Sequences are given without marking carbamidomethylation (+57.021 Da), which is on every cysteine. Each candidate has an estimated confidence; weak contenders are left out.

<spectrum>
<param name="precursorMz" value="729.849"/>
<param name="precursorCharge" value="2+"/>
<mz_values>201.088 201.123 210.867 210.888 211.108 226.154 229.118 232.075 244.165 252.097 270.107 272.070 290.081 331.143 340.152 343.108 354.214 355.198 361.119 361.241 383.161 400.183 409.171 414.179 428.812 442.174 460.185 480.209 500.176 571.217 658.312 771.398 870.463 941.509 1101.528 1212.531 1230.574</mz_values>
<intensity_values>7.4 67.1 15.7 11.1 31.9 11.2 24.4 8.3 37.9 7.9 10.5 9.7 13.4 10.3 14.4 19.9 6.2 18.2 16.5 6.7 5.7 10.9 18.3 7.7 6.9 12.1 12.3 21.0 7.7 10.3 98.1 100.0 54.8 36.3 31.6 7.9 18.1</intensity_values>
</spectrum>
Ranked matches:
#1 EVECAVLGNDQPK (99%)
Matched intensity: 83% | Bonds covered: 7 of 12 | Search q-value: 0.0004 | From protein: D-alanine--D-alanine ligase (ddl, B1XNQ0) | Position in protein: 224-236 | Observed mass: 1457.683 Da | Order not fixed by the main ion series: E1-V2, G8-Q11, P12-K13
Interpreted peaks:
244.165,y(2)
658.312,y(6)
771.398,y(7)
870.463,y(8)
941.509,y(9)
1101.528,y(10)
1230.574,y(11)
229.118,b(2)
226.154,y(2)-H2O
354.214,y(3)-H2O
355.198,y(3)-NH3
211.108,b(2)-H2O
340.152,b(3)-H2O
500.176,b(4)-H2O
571.217,b(5)-H2O
201.123,a(2)
232.075,int(CA)
272.070,int(EC-H2O)
290.081,int(EC)
331.143,int(CAV)
343.108,int(ECA-H2O)
361.119,int(ECA)
400.183,int(LGND)
460.185,int(VECA)

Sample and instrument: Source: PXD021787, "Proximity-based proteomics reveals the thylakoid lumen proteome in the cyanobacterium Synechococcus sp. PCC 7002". Species in the dataset: Synechococcus sp. and Picosynechococcus sp. PCC 7002. The sample was digested using trypsin. Spectrometer: Q Exactive HF-X. Peaks come from MaxQuant's processed lists, in which most multiply charged fragments are given as 1+.